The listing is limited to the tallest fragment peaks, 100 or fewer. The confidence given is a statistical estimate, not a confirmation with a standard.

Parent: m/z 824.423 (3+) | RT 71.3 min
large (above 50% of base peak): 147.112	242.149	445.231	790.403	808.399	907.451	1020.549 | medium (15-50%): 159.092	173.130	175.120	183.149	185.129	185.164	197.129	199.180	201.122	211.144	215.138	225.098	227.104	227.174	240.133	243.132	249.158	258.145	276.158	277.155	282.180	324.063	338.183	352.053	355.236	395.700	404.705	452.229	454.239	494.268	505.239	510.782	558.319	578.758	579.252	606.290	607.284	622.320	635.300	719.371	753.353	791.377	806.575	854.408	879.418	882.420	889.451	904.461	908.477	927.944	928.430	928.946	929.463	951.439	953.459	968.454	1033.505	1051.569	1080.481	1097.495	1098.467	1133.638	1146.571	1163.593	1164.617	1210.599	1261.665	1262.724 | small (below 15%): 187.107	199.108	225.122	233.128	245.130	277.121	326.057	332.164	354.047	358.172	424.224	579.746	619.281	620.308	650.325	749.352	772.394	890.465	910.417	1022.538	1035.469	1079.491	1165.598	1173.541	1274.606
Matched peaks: 147.112 is y1, 494.268 is y4, 622.320 is y5, 753.353 is y6, 854.408 is y7, 968.454 is y8, 1097.495 is y9, 1210.599 is y10, 225.098 is b2, 338.183 is b3, 452.229 is b4, 650.325 is b6, 808.399 is b8, 404.705 is b8^2+, 907.451 is b9, 454.239 is b9^2+, 1020.549 is b10, 510.782 is b10^2+, 1133.638 is b11, 1261.665 is b12, 904.461 is y8-CH4SO, 951.439 is y8-NH3, 1033.505 is y9-CH4SO, 1079.491 is y9-H2O, 1080.481 is y9-NH3, 791.377 is b8-NH3, 395.700 is b8-H2O^2+, 889.451 is b9-H2O, 445.231 is b9-H2O^2+, 558.319 is b11-H2O^2+, 240.133 is int. GTV-H2O, 258.145 is int. GTV, 355.236 is int. LLQ
Likeliest peptide: SHINPTGTVLLQLENTMQM(+15.99)SLK [almost certain]
Monoisotopic mass: 2470.2560 Da | Cleavages seen: 16 of 21 | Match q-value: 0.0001 | Protein match: Alpha-galactosidase A (GLA, P06280) | Protein positions: 405-426 | Protein's organism: Homo sapiens | Neutral mass: 2470.247 Da

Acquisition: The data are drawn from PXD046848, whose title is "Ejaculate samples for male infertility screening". The analysed material came from Homo sapiens. Sample conditions: material: seminal plasma; clinical group: healthy normozoospermic fertile. The sample was digested using trypsin. Mass spectrometer used: Q Exactive HF.